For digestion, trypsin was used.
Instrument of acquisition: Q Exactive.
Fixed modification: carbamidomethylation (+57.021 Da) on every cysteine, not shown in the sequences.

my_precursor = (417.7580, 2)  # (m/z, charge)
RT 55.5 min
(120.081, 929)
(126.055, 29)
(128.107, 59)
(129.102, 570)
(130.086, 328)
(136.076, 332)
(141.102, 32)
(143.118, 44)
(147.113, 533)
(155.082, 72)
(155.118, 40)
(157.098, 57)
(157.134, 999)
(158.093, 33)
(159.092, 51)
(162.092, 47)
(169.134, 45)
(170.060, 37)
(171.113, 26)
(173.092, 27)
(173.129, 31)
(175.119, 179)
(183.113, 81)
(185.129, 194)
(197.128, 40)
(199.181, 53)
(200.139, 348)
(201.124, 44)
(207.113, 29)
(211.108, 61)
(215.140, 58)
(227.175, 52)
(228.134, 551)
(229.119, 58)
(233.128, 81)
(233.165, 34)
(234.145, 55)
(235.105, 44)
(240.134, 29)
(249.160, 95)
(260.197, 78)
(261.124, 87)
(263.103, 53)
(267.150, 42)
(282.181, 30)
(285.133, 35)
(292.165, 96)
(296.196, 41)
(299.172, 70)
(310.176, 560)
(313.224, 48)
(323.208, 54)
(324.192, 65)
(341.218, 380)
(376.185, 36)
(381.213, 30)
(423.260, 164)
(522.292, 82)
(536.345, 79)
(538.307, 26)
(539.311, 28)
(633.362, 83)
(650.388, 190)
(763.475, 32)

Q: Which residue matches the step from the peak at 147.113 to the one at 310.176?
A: Measured gap 163.063 versus residue mass 163.063: a match to tyrosine (Y).

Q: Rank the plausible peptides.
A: ALNLLYK
ID confidence: high

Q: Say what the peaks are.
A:
mz,ion
147.113,y1
310.176,y2
423.260,y3
536.345,y4
650.388,y5
763.475,y6
185.129,b2
299.172,b3
129.102,y1-H2O
130.086,y1-NH3
292.165,y2-H2O
633.362,y5-NH3
157.134,a2
199.181,int. LL-CO
200.139,int. LN-CO
227.175,int. LL
228.134,int. LN
341.218,int. LNL
136.076,imm. Y

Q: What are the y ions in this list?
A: y1, y2, y3, y4, y5 and y6.

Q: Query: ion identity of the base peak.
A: m/z 157.134 is identified as a2, representing the first 2 residues (AL), charge 1+, minus CO.

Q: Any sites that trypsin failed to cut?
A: Zero missed sites.